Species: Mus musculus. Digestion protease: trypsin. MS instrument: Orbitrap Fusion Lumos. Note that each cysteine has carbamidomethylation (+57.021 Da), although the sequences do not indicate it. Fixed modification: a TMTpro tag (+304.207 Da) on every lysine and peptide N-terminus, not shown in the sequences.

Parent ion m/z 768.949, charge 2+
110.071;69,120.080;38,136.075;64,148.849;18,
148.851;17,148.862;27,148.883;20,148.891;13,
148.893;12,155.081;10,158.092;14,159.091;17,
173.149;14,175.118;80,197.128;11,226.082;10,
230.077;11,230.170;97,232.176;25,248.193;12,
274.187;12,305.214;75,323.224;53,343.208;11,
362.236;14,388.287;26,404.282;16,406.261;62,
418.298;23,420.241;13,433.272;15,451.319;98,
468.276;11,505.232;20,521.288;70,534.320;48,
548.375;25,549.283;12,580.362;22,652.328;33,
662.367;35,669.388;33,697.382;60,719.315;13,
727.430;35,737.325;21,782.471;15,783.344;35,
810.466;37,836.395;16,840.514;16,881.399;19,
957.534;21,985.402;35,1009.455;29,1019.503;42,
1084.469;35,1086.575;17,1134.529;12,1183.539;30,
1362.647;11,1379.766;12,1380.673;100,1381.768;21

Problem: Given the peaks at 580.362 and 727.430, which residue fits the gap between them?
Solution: The match is phenylalanine (F): gap 147.068, residue mass 147.068.

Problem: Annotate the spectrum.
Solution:
120.080  Imm-F
136.075  Imm-Y
305.214  whole tag
406.261  b1+
451.319  y1+
534.320  b2+
580.362  y2+
669.388  a3+
697.382  b3+
727.430  y3+
782.471  a4+
810.466  b4+
840.514  y4+
957.534  b5+
1086.575  b6+

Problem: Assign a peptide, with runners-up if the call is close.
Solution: TQYLFEK
Estimated probability: 99%

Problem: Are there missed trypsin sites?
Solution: Count: 0.

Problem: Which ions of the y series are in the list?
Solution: y1, y2, y3 and y4.

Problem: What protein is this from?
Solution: Heparan-sulfate 6-O-sulfotransferase 2 (Hs6st2, Q80UW0), residues 440 to 446.